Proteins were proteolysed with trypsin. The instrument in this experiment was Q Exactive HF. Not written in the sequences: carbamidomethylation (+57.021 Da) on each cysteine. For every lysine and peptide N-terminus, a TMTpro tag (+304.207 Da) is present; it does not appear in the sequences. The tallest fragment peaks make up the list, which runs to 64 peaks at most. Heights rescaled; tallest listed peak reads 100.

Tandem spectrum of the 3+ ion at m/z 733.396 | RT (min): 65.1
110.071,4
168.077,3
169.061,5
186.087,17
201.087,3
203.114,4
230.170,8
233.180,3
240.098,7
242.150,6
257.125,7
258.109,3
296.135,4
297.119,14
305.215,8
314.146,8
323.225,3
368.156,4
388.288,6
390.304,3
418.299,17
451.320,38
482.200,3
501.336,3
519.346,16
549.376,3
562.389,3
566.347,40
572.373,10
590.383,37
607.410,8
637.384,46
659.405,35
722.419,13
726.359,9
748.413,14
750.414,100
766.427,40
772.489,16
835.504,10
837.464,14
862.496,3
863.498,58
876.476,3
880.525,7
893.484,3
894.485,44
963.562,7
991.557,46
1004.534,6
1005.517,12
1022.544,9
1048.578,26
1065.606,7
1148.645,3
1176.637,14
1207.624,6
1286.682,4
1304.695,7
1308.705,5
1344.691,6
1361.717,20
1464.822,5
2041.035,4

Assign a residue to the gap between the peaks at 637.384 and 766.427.
The gap equals 129.043 and corresponds to glutamate (E), which has a residue mass of 129.043.

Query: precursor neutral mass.
2197.166 Da, from (m/z − 1.00728) × 3.

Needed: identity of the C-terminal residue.
It is lysine (K).

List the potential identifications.
- LTACLQGQQGAEADK	99%

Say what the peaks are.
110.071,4 [?]
168.077,3 [?]
169.061,5 [?]
186.087,17 [QG internal]
201.087,3 [AE internal]
203.114,4 [?]
230.170,8 [?]
233.180,3 [?]
240.098,7 [GAE-H2O internal]
242.150,6 [LQ internal]
257.125,7 [QQ internal]
258.109,3 [GAE internal]
296.135,4 [?]
297.119,14 [?]
305.215,8 [cleaved tag]
314.146,8 [QGQ internal]
323.225,3 [?]
368.156,4 [?]
388.288,6 [?]
390.304,3 [a1]
418.299,17 [b1]
451.320,38 [y1]
482.200,3 [?]
501.336,3 [b2-H2O]
519.346,16 [b2]
549.376,3 [?]
562.389,3 [a3]
566.347,40 [y2]
572.373,10 [b3-H2O]
590.383,37 [b3]
607.410,8 [?]
637.384,46 [y3]
659.405,35 [?]
722.419,13 [a4]
726.359,9 [?]
748.413,14 [y4-H2O]
750.414,100 [b4]
766.427,40 [y4]
772.489,16 [?]
835.504,10 [a5]
837.464,14 [y5]
862.496,3 [?]
863.498,58 [b5]
876.476,3 [y6-H2O]
880.525,7 [?]
893.484,3 [?]
894.485,44 [y6]
963.562,7 [a6]
991.557,46 [b6]
1004.534,6 [y7-H2O]
1005.517,12 [y7-NH3]
1022.544,9 [y7]
1048.578,26 [b7]
1065.606,7 [?]
1148.645,3 [a8]
1176.637,14 [b8]
1207.624,6 [y9]
1286.682,4 [b9-H2O]
1304.695,7 [b9]
1308.705,5 [?]
1344.691,6 [b10-NH3]
1361.717,20 [b10]
1464.822,5 [?]
2041.035,4 [?]